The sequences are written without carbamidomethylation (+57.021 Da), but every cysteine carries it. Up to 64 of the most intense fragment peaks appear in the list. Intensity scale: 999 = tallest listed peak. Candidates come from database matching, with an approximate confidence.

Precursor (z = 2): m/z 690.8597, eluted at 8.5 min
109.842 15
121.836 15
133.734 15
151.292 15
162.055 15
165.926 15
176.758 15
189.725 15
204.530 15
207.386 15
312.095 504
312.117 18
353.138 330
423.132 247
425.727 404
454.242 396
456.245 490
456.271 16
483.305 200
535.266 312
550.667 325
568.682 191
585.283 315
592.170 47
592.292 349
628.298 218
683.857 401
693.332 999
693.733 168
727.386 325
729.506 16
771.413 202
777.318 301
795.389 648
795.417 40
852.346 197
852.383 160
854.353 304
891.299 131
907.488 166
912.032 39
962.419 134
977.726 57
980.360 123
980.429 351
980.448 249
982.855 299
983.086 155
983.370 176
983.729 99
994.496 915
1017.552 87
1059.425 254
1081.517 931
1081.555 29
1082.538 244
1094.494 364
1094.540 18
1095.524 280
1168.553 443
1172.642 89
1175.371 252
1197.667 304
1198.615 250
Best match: VLSSSLTTGCSLR (confidence 0.99)
PTMs: only the fixed ones
Mass error: -2.2 ppm
Bonds covered: 7 of 12
Fragment annotation:
454.242 → y8++
456.245 → b5-H2O+
535.266 → y4+
592.292 → y5+
693.332 → y6+
771.413 → b8-H2O+
994.496 → y9+
1081.517 → y10+
1168.553 → y11+

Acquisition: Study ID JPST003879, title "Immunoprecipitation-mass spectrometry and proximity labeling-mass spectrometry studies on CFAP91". Sample organism: Mus musculus. Experimental condition: method: nanoLC-MS/MS, timsTOF Pro. The protease used was trypsin.